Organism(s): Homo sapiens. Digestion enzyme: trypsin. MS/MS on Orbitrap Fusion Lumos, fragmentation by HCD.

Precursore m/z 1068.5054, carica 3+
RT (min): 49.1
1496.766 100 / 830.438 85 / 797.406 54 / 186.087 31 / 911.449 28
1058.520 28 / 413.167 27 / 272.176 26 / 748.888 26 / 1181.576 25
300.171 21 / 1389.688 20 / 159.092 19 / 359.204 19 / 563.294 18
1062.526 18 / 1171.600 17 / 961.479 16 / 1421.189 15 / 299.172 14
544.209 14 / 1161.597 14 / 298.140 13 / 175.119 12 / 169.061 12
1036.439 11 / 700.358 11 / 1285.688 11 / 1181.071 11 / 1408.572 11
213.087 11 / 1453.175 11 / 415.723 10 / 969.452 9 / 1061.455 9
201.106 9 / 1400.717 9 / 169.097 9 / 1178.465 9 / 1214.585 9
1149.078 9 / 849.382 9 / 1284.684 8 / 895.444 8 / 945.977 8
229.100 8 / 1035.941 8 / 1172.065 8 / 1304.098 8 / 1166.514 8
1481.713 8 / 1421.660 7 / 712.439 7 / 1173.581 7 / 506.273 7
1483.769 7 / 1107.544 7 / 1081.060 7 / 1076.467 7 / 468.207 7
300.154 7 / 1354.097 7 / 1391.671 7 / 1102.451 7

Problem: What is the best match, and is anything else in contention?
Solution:
1) LWPAEDMPFTESGM[Oxidation]VPDILFNPHGFPSR: 90%
2) LWPAEDM[Oxidation]PFTESGMVPDILFNPHGFPSR: 5%

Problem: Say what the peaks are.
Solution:
- y1, 175.119
- y3, 359.204
- y4, 506.273
- y5, 563.294
- y6, 700.358
- y7, 797.406
- y8, 911.449
- y9, 1058.520
- y10, 1171.600
- y11, 1284.684
- y13, 1496.766
- y13²⁺, 748.888
- y21²⁺, 1181.071
- y23²⁺, 1304.098
- b2, 300.171
- y21-CH4SO²⁺, 1149.078
- y21-H2O²⁺, 1172.065
- a2, 272.176
- internal-PA, 169.097
- internal-MP-CO, 201.106
- internal-PD, 213.087
- internal-MP, 229.100
- internal-PAE, 298.140
- internal-PAED, 413.167
- internal-PAEDM, 544.209
- imm. W, 159.092
- y21²⁺ 13C, 1181.576
- y11 13C, 1285.688

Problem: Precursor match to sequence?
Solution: From the calculated m/z, 1068.5037, an error of +1.6 ppm follows.

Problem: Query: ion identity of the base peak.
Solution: The ion y13 gives the peak at m/z 1496.766; it corresponds to the last 13 residues (PDILFNPHGFPSR), charge 1+.

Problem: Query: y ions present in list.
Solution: y1, y3, y4, y5, y6, y7, y8, y9, y10, y11, y13, y21 and y23.

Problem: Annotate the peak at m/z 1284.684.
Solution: That peak, m/z 1284.684, is y11: the last 11 residues (ILFNPHGFPSR), charge 1+.